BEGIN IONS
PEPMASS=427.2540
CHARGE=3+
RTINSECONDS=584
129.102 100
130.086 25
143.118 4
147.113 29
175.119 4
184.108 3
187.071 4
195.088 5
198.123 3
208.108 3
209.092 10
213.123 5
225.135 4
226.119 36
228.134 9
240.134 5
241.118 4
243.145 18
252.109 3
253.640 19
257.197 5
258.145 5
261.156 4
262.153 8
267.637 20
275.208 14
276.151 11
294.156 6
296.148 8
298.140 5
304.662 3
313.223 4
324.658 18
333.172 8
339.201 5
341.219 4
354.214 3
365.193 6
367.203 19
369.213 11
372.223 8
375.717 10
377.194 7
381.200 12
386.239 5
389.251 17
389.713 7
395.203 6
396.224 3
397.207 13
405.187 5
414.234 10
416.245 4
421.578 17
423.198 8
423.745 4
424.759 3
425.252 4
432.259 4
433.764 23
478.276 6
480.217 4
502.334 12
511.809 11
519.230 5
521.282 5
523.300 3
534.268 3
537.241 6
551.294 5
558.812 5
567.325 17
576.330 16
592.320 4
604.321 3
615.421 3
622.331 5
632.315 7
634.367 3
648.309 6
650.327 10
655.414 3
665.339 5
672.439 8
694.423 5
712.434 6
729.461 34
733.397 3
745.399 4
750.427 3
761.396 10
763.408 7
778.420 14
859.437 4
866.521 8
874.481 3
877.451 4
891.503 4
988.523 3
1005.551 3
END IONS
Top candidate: KEGVHGGLINKK
Probability correct: 99%
Elemental formula: C56H98N18O16; Monoisotopic mass: 1278.7408 Da; Error: -0.5 ppm; Bonds covered: 10 of 11; Organism: Homo sapiens; Observed mass: 1278.740 Da; Residues the ladder does not order: G3-V4
Marked peaks: 129.10 = y1-H2O, 729.46 = y7, 147.11 = y1, 130.09 = y1-NH3, 433.76 = y8++, 267.64 = b5-NH3++, 243.15 = internal-NK, 324.66 = b7-NH3++, 421.58 = precursor-NH3+++, 389.25 = y3, 567.33 = b11++, 576.33 = y11++, 275.21 = y2, 778.42 = b8, 397.21 = b4-NH3, 381.20 = b8-NH3++, 502.33 = y4, 276.15 = b5++, 511.81 = y10++, 761.40 = b8-NH3, 414.23 = b4, 228.13 = internal-IN, 672.44 = y6, 423.20 = internal-EGVH, 333.17 = b7++, 296.15 = b6-NH3++, 866.52 = y8, 372.22 = y3-NH3, 389.71 = b8++, 712.43 = y7-NH3, 648.31 = b7-NH3, 365.19 = internal-HGGL, 294.16 = internal-GVH, 551.29 = b5, 386.24 = a4, 257.20 = y2-H2O, 195.09 = internal-HG, 240.13 = b2-H2O, 258.15 = b2, 665.34 = b7, 558.81 = b11-NH3++, 298.14 = b3-NH3, 241.12 = b2-NH3, 187.07 = internal-EG, 341.22 = internal-LIN, 891.50 = b9, 425.25 = y8-NH3++, 534.27 = b5-NH3, 252.11 = internal-HGG, 1005.55 = b10, 874.48 = b9-NH3, 304.66 = b6++, 988.52 = b10-NH3, 750.43 = a8, 655.41 = y6-NH3, 523.30 = a5, 396.22 = b4-H2O, 615.42 = y5

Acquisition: Origin (species): Homo sapiens. The sample: clinical group: histologically normal; time: adult; material: natural killer cells; extract: basic reversed-phase peptide fractionation; method: basic reversed-phase fractionation, LTQ Orbitrap Elite; fraction: 21. Ions fragmented via HCD.